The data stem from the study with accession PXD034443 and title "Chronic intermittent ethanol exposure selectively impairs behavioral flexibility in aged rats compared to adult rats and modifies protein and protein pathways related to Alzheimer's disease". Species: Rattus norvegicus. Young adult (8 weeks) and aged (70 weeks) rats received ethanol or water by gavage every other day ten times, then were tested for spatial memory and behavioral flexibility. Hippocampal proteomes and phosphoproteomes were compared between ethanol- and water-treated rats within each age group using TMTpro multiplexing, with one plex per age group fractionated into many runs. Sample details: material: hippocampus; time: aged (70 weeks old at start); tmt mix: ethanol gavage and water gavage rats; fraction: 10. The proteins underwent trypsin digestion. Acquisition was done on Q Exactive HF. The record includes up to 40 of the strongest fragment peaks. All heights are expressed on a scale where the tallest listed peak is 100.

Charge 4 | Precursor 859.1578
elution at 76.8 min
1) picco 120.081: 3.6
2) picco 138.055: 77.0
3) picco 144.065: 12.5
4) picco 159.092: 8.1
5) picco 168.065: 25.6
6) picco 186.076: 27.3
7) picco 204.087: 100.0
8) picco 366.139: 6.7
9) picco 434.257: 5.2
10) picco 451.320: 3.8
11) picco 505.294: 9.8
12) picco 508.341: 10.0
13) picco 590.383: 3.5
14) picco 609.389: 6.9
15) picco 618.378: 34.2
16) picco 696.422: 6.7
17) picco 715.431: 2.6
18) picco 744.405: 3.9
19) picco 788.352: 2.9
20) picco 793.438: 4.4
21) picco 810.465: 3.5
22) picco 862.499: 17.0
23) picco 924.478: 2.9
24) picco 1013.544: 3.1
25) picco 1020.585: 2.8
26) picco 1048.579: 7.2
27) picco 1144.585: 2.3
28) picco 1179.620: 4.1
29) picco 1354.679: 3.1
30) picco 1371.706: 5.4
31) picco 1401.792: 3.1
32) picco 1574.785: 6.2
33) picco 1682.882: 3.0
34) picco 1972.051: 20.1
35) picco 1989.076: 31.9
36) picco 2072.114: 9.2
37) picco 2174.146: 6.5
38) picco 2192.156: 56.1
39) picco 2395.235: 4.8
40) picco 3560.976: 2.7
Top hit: (+304.21)-EALPFWMNSTGK(+304.21) plus an N-glycan near 1445 Da; its composition is open - probable, 90%
Measured neutral mass: 3432.602 Da
Ion assignments:
1) picco 120.081: 3.6 immonium F
2) picco 138.055: 77.0 HexNAc fragment oxonium
3) picco 144.065: 12.5 HexNAc fragment oxonium
4) picco 159.092: 8.1 immonium W
5) picco 168.065: 25.6 HexNAc-2H2O oxonium
6) picco 186.076: 27.3 HexNAc-H2O oxonium
7) picco 204.087: 100.0 HexNAc oxonium
8) picco 366.139: 6.7 HexHexNAc oxonium
9) picco 434.257: 5.2 b1
10) picco 451.320: 3.8 y1
11) picco 505.294: 9.8 b2
12) picco 508.341: 10.0 y2
13) picco 590.383: 3.5 a3
14) picco 609.389: 6.9 y3
15) picco 618.378: 34.2 b3
16) picco 696.422: 6.7 y4
17) picco 715.431: 2.6 b4
18) picco 744.405: 3.9 none
19) picco 788.352: 2.9 none
20) picco 793.438: 4.4 y5-NH3
21) picco 810.465: 3.5 y5
22) picco 862.499: 17.0 b5
23) picco 924.478: 2.9 y6-NH3
24) picco 1013.544: 3.1 none
25) picco 1020.585: 2.8 a6
26) picco 1048.579: 7.2 b6
27) picco 1144.585: 2.3 none
28) picco 1179.620: 4.1 b7
29) picco 1354.679: 3.1 y9-NH3
30) picco 1371.706: 5.4 y9
31) picco 1401.792: 3.1 none
32) picco 1574.785: 6.2 none
33) picco 1682.882: 3.0 none
34) picco 1972.051: 20.1 none
35) picco 1989.076: 31.9 Y0
36) picco 2072.114: 9.2 none
37) picco 2174.146: 6.5 none
38) picco 2192.156: 56.1 Y1
39) picco 2395.235: 4.8 Y2
40) picco 3560.976: 2.7 none